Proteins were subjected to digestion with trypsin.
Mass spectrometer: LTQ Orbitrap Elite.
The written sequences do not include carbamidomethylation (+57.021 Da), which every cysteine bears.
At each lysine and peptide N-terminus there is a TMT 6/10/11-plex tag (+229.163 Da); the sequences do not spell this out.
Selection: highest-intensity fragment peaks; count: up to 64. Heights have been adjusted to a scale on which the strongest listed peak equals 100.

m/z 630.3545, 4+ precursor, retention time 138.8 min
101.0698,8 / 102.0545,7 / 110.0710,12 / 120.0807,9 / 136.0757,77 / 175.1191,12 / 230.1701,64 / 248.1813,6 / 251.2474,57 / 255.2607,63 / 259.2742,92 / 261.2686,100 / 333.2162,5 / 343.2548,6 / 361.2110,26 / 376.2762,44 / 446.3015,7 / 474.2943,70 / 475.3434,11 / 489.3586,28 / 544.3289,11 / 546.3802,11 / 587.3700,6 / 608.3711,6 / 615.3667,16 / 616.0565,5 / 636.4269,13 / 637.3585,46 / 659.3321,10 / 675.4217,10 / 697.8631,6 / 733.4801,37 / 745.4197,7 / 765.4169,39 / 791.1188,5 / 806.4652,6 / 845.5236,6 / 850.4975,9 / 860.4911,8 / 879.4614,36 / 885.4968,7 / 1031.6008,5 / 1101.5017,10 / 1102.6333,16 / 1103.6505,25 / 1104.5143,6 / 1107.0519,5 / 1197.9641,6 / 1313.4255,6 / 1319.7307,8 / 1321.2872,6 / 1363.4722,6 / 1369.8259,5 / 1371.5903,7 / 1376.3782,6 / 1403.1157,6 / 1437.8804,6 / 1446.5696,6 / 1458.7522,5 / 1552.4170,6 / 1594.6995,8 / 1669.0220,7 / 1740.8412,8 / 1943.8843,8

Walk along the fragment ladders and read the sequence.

The neutral mass calculated from the precursor m/z 630.3545 and charge 4+ is 2517.389 Da.

Reading the y ions from the C-terminus, with water plus a proton (19.018) as the start:
y1 376.2762: +357.2584 = K(+229.16)
y2 489.3586: +113.0824 = L/I
y3 636.4269: +147.0683 = F
y4 733.4801: +97.0532 = P
Step from the last y ion to MH+: 1784.92 = residues not identified by this step

From a start of one proton (1.007), the b ions read from the N-terminal end:
b1 361.2110: +360.2037 = M with the terminal +229.16
b2 474.2943: +113.0833 = L/I
b3 637.3585: +163.0642 = Y
b4 765.4169: +128.0584 = Q
b5 879.4614: +114.0445 = N

Given the precursor mass, the b ion at 879.4614 and the y ion at 733.4801 break bonds that are 906.46 apart: residues not identified by this step

From these steps alone: MLYQN<906.46>PFLK. Any L could be I.

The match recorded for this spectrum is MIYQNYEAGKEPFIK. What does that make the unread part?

The gap of 906.46 is YEAGK[TMT6plex]E, calculated 906.465.
Total: 2517.391 Da calculated, 2517.389 Da from the precursor.

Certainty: 99%
Explained peaks:
101.0698	immonium Q
102.0545	immonium E
120.0807	immonium F
136.0757	immonium Y
230.1701	tag ion
333.2162	a1
361.2110	b1
376.2762	y1
446.3015	a2
474.2943	b2
489.3586	y2
544.3289	int(GKE)
615.3667	int(EAGK)
636.4269	y3
637.3585	b3
733.4801	y4
765.4169	b4
879.4614	b5